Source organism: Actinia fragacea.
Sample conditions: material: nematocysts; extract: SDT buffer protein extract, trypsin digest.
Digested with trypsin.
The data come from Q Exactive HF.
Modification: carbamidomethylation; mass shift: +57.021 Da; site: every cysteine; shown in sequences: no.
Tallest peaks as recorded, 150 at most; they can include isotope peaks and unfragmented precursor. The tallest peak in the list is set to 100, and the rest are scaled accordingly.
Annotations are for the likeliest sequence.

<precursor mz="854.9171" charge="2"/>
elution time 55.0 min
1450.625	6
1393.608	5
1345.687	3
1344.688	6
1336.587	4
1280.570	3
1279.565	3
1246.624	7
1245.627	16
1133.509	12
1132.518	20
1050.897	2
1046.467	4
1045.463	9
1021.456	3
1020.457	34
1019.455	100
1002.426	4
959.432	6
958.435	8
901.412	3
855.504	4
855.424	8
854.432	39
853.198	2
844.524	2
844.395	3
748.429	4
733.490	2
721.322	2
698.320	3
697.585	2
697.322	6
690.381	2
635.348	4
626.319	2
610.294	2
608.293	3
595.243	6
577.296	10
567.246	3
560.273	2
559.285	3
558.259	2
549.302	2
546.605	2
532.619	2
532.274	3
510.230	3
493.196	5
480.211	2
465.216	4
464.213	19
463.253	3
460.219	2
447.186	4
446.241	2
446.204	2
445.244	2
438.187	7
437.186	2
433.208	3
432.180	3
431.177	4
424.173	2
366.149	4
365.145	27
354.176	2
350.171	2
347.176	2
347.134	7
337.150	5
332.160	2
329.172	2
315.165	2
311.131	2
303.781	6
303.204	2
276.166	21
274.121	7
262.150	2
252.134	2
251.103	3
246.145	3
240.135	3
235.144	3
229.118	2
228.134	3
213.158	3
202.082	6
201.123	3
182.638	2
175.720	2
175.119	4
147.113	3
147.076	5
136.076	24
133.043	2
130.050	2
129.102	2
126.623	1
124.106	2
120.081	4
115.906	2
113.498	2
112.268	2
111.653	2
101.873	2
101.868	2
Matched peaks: 175.12: y1, 276.17: y2, 721.32: y6, 1019.46: y9, 510.23: y9^2+, 1245.63: y11, 1344.69: y12, 202.08: b2, 365.15: b3, 464.21: b4, 577.30: b5, 690.38: b6, 1002.43: y9-NH3, 558.26: y10-NH3^2+, 347.13: b3-H2O, 446.20: b4-H2O, 447.19: b4-NH3, 559.29: b5-H2O, 560.27: b5-NH3, 337.15: a3, 549.30: a5, 201.12: int. LD-CO, 213.16: int. VL, 229.12: int. LD, 251.10: int. SY, 274.12: int. CL, 332.16: int. SYV-H2O, 350.17: int. SYV, 463.25: int. SYVL, 133.04: immonium C(cam), 136.08: immonium Y, 366.15: b3 iso1, 465.22: b4 iso1, 1020.46: y9 iso1, 1021.46: y9 iso2, 1246.62: y11 iso1, 1345.69: y12 iso1
Interpretation: NSYVLIPNSGCLDTR, very high
Formula: C72H117N21O25S; Calculated monoisotopic mass: 1707.8250 Da; Error: -3.1 ppm; Bond coverage: 8 of 14; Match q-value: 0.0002; Protein: Uncharacterized protein LOC116294019 (LOC116294019, A0A6P8HLZ1); Stretches of unproven order: N1-S2, P7-S9, G10-D13